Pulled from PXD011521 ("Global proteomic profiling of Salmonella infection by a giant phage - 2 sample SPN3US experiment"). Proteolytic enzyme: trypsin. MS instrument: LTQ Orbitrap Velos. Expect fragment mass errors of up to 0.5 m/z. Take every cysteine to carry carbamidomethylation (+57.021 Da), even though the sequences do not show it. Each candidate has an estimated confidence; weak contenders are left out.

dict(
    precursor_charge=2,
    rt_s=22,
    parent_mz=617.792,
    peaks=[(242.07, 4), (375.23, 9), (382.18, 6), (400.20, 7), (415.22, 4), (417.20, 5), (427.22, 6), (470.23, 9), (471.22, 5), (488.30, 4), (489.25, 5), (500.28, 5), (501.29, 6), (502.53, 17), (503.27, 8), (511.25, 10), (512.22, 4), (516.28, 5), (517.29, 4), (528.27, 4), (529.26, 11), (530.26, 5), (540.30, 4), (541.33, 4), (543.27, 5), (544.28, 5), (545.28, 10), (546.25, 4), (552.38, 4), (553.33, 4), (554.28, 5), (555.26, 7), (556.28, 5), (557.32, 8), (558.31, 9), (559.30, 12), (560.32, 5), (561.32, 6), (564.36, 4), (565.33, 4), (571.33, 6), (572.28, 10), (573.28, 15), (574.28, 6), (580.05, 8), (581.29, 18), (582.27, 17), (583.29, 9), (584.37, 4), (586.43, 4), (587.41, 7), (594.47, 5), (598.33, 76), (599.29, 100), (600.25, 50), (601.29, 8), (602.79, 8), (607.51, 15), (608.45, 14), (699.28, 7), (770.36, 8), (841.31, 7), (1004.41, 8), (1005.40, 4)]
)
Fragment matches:
- y4, 470.23
- y5-NH3, 581.29
- y5, 598.33
- y6, 699.28
- y7, 770.36
- y8, 841.31
- y9, 1004.41
- y9 13C, 1005.40
Candidate: MVYAATQEHGK (0.99)
Monoisotopic mass: 1233.5812 Da | Backbone bonds with an ion: 6 of 10 | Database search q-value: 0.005